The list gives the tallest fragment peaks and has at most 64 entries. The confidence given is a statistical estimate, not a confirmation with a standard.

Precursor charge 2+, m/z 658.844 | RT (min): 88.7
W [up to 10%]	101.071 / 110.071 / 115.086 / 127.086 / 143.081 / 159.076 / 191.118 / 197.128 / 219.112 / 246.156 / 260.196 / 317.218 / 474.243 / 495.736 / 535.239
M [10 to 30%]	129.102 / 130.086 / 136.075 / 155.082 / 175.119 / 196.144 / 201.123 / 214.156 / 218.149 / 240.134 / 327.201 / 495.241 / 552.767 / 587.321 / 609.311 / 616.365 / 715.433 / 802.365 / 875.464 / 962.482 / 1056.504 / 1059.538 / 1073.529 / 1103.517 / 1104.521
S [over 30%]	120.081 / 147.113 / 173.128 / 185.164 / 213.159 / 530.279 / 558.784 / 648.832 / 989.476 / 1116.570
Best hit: VTGPSC(cam)VAEVVAK
Estimated confidence: very likely
Alternative assignments: none
Modified residues: carbamidomethylation on C6
Monoisotopic mass: 1315.6806 Da
Intensity explained: 34%
Source protein: Cysteine synthase (THAPSDRAFT_270338, B8BUL0)
Observed mass: 1315.673 Da
Annotation:
129.102  y1-H2O
130.086  y1-NH3
147.113  y1
173.128  a2
201.123  b2
218.149  y2
240.134  b3-H2O
317.218  y3
530.279  y10 2+
558.784  y11 2+
609.311  y12 2+
616.365  y6
715.433  y7
875.464  y8
1059.538  y10
1116.570  y11

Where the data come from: Conditions of this sample: organism: Thalassiosira pseudonana; strain: CCMP1335; material: whole cells; treatment: zinc added (no cobalt); time: log phase; medium: EDTA-buffered trace metal seawater medium. enzyme=trypsin. The measurements were made on Q Exactive.